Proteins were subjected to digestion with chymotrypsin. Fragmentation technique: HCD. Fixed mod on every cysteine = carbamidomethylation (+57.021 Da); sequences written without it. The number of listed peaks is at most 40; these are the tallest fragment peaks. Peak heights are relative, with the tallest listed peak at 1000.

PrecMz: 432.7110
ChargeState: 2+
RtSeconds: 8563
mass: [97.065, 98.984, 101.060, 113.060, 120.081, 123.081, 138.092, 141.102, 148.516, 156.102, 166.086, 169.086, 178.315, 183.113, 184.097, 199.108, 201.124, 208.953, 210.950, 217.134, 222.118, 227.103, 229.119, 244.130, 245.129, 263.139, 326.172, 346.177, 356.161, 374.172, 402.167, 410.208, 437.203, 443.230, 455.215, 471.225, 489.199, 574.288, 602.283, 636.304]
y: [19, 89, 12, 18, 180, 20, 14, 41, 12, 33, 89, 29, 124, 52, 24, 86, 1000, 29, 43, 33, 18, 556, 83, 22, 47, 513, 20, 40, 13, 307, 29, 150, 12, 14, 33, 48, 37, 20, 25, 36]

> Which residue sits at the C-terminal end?
Phenylalanine, F.

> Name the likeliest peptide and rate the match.
DLPEFPF
How sure: high
Competing matches: none

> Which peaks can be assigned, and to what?
201.124 (a2), 227.103 (internal PE), 263.139 (y2), 374.172 (internal PEF), 120.081 (Imm-F), 410.208 (y3), 166.086 (y1), 199.108 (internal PE-CO), 229.119 (b2), 471.225 (internal PEFP), 245.129 (y2-H2O), 636.304 (y5), 455.215 (b4), 602.283 (b5), 574.288 (a5), 326.172 (b3), 356.161 (internal PEF-H2O), 437.203 (b4-H2O)

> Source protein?
Betaine--homocysteine S-methyltransferase 1 (BHMT, Q93088), residues 263 to 269.

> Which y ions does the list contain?
y1, y2, y3 and y5.

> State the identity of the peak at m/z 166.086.
What appears at m/z 166.086 is y1, namely the last residue (F), charge 1+.

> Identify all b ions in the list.
b2, b3, b4 and b5.